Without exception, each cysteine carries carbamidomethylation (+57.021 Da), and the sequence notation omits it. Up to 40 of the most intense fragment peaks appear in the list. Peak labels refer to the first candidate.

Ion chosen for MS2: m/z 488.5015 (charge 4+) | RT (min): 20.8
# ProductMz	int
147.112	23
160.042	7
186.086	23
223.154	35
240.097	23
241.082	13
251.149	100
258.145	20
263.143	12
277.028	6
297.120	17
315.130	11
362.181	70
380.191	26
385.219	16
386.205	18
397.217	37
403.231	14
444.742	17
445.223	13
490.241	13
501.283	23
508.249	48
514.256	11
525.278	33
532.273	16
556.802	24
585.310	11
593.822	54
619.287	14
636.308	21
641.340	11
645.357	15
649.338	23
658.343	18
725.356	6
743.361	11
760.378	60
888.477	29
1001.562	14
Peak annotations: 147.11 is y1+ +K | 403.23 is y3+ +QQ | 532.27 is y4+ +E | 645.36 is y5+ +L | 760.38 is y6+ +D | 888.48 is y7+ +K | 444.74 is y7++ | 1001.56 is y8+ +L | 501.28 is y8++ | 593.82 is y10++ +GQ | 658.34 is y11++ +E | 251.15 is b2+ +HL | 380.19 is b3+ +E | 508.25 is b4+ +Q | 636.31 is b5+ +Q | 258.15 is y2-NH3+ | 385.22 is y3-H2O+ | 386.21 is y3-NH3+ | 514.26 is y4-H2O+ | 743.36 is y6-NH3+ | 556.80 is y9-NH3++ | 585.31 is y10-NH3++ | 649.34 is y11-H2O++ | 362.18 is b3-H2O+ | 490.24 is b4-H2O+ | 619.29 is b5-NH3+ | 223.15 is a2+ | 186.09 is internal GQ | 297.12 is internal QEG-H2O | 315.13 is internal QEG
Peptide candidates: {"HLEQQEGQLKDLEQQK": "99%"}
PTMs: none; Elemental formula: C82H135N25O30; Precursor mass error: -1.9 ppm; Backbone bonds with an ion: 12 of 15; Protein match: Involucrin (IVL, P07476); Residues: 522-537; Precursor neutral mass: 1949.977 Da; Residues the ladder does not order: H1-L2, G7-Q8

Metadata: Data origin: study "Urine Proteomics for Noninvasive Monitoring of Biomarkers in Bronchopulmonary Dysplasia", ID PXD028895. The specimen is from Homo sapiens. The sample: material: urine; time: within 72 hours of birth; extract: MStern Blotting tryptic digest. Digestion protease: trypsin. Data were collected with HCD fragmentation on Q Exactive.